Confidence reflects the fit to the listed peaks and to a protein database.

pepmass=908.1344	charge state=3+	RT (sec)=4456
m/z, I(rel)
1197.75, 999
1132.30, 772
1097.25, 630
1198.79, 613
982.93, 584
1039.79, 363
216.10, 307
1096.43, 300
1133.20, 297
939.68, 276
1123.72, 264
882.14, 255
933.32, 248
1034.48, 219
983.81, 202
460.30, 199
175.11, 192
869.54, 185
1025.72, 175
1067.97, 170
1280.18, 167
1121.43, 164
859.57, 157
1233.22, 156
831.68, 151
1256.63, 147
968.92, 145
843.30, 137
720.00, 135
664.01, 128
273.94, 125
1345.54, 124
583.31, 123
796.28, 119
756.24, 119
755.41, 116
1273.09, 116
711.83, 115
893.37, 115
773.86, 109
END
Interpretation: SGAIMANLSDTEIQREIGISNPLHR, probability 90%
Chemical formula: C114H192N36O39S | Calculated mass: 2721.3868 Da | Precursor mass error: -2.0 ppm | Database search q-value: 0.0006 | Source protein: Liprin-alpha-3 (Ppfia3, P60469) | Observed mass: 2721.381 Da | Residues the ladder does not order: S1-A3, E12-I17, G18-H24
Ions assigned: 175.11 -> y_1 | 893.37 -> y_8 | 831.68 -> y_14 2+ | 882.14 -> y_15 2+ | 939.68 -> y_16 2+ | 982.93 -> y_17 2+ | 1039.79 -> y_18 2+ | 1096.43 -> y_19 2+ | 1132.30 -> y_20 2+ | 755.41 -> y_20 3+ | 1197.75 -> y_21 2+ | 216.10 -> b_3 | 460.30 -> b_5

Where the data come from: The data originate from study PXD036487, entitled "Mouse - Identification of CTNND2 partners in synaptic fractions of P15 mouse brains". The specimen is from Mus musculus. Experimental condition: strain: Swiss; material: brain synaptic membrane fraction; time: postnatal day 15. The protein sample was treated with trypsin for digestion. Fragmentation was carried out by HCD, with Orbitrap Fusion as the instrument. MS2 resolution: low (0.5 m/z tolerance).